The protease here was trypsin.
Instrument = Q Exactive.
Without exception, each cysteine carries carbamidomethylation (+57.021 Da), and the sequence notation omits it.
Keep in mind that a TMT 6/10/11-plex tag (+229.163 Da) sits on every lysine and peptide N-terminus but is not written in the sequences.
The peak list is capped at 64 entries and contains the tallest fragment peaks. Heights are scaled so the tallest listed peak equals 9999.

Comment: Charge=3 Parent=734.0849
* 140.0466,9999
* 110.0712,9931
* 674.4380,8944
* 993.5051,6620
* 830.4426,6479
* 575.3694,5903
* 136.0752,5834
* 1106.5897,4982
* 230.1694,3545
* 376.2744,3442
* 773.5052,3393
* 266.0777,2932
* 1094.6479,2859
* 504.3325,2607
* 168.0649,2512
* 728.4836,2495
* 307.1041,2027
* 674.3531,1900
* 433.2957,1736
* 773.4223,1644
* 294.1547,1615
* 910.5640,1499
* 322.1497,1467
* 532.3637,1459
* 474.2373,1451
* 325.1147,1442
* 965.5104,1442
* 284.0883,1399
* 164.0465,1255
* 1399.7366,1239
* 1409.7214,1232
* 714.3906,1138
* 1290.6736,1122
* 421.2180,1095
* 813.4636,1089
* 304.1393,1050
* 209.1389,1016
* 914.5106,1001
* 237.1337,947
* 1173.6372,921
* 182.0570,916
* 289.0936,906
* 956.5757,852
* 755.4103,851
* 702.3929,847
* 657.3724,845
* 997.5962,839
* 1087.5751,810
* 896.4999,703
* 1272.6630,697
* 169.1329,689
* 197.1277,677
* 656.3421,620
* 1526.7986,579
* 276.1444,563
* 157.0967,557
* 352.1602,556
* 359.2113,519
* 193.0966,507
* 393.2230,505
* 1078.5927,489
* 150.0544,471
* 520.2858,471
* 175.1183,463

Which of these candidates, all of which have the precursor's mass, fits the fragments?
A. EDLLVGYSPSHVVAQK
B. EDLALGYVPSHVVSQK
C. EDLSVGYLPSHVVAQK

Select C (EDLSVGYLPSHVVAQK). Matched b and y ion counts: 13 for A, 4 for B and 17 for C.

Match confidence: secure
Assignments:
110.07: Imm-H
136.08: Imm-Y
157.10: internal-VG
209.14: internal-HV-CO
230.17: cleaved tag
237.13: internal-HV
304.14: internal-PSH-H2O
322.15: internal-PSH
359.21: b1
376.27: y1
421.22: internal-PSHV
474.24: b2
504.33: y2
520.29: internal-PSHVV
575.37: y3
656.34: b4-H2O
674.35: b4
674.44: y4
755.41: b5-H2O
773.42: b5
773.51: y5
830.44: b6
910.56: y6
965.51: a7
993.51: b7
997.60: y7
1078.59: a8
1094.65: y8
1106.59: b8
1272.66: b10-H2O
1290.67: b10
1409.72: b11-H2O
1526.80: b12